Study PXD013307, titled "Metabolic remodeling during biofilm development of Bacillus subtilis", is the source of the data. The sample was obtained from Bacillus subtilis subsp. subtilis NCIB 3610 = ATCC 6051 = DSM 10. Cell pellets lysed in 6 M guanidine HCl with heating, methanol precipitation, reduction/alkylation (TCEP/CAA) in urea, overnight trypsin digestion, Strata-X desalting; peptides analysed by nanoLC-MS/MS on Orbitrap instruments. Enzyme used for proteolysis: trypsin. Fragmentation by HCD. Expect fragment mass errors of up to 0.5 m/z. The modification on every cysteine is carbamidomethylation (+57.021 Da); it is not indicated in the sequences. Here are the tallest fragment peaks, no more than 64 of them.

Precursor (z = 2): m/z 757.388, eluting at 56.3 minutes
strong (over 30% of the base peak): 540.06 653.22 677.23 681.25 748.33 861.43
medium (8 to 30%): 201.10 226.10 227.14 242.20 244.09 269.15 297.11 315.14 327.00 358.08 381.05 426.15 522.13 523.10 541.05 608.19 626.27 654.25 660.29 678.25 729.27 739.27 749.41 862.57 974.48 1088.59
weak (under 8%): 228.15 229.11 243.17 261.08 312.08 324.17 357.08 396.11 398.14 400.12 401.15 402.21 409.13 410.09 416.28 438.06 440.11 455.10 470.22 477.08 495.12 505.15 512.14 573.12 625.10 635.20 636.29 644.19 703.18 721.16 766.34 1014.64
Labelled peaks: {"677.23": "y5+", "861.43": "y7+ +LA", "974.48": "y8+ +L", "1088.59": "y9+ +N", "226.10": "b2+ +[-17.0265]-QN", "297.11": "b3+ +A", "426.15": "b4+ +E", "540.06": "b5+ +N", "653.22": "b6+ +L", "766.34": "b7+ +L", "400.12": "y3-NH3+", "660.29": "y5-NH3+", "409.13": "b4-NH3+", "522.13": "b5-H2O+", "523.10": "b5-NH3+", "635.20": "b6-H2O+", "269.15": "a3+", "398.14": "a4+", "512.14": "a5+", "541.05": "b5+ 13C", "654.25": "b6+ 13C", "678.25": "y5+ 13C", "862.57": "y7+ 13C"}
Likeliest peptide: [-17.0265]-QNAENLLAPYLER, 0.99
Formula: C67H104N18O22 | Matched intensity: 54% | Source protein: Pulcherriminic acid synthase (cypX, O34926) | Residues: 110-122 | Species: Bacillus subtilis | Precursor neutral mass: 1512.761 Da